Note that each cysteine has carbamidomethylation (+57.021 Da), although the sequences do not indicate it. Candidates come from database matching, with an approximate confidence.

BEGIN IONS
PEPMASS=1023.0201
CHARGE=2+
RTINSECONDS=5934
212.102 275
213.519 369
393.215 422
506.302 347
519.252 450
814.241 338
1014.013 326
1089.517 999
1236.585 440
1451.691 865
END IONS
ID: QPLALASQFGVIDADAESGR, 60%
Observed mass: 2044.026 Da
Matched peaks: b4-17 = 393.215, b5-17 = 506.302, y5 = 519.252, precursor-18(2+) = 1014.013, y11 = 1089.517, y12 = 1236.585, y14 = 1451.691

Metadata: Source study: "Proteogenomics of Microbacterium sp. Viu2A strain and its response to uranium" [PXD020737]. Taxon: Microbacterium sp. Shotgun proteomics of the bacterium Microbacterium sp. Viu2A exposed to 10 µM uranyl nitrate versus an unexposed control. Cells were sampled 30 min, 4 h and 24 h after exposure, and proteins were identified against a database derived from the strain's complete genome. Sample conditions: strain: Viu2A. The proteins were cleaved with trypsin. The peptides were measured on Q Exactive HF.